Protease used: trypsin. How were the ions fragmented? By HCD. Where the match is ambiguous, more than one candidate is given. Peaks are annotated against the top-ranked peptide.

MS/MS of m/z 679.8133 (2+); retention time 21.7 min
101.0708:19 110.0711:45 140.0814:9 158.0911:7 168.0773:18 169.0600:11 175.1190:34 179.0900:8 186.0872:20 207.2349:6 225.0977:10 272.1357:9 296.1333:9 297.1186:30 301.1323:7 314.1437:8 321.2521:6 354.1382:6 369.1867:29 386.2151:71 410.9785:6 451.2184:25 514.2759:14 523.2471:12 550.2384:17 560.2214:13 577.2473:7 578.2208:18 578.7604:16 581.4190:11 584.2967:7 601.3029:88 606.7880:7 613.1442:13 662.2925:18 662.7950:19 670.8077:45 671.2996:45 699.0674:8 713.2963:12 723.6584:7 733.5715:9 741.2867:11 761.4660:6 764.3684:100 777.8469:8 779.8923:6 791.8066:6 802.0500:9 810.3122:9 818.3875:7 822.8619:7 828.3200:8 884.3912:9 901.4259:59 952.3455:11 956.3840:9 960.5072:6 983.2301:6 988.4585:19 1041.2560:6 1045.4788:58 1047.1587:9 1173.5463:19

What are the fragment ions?
101.0708 = a(1), 110.0711 = imm H, 158.0911 = a(2), 168.0773 = b(2)-H2O, 169.0600 = b(2)-NH3, 175.1190 = y(1), 186.0872 = b(2), 225.0977 = internal SH, 272.1357 = y(2)-NH3, 296.1333 = b(3)-H2O, 297.1186 = b(3)-NH3, 314.1437 = b(3), 354.1382 = b(4)-NH3, 369.1867 = y(3)-NH3, 386.2151 = y(3), 451.2184 = y(7)^2+, 514.2759 = y(4), 523.2471 = y(9)^2+, 577.2473 = b(6)-H2O, 578.7604 = y(10)-NH3^2+, 601.3029 = y(5), 670.8077 = parent-H2O^2+, 671.2996 = parent-NH3^2+, 741.2867 = b(7)-NH3, 764.3684 = y(6), 828.3200 = b(8)-NH3, 884.3912 = y(7)-NH3, 901.4259 = y(7), 956.3840 = b(9)-NH3, 988.4585 = y(8), 1045.4788 = y(9), 1173.5463 = y(10)

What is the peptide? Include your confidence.
QGQGSHYSQPNR (near certain)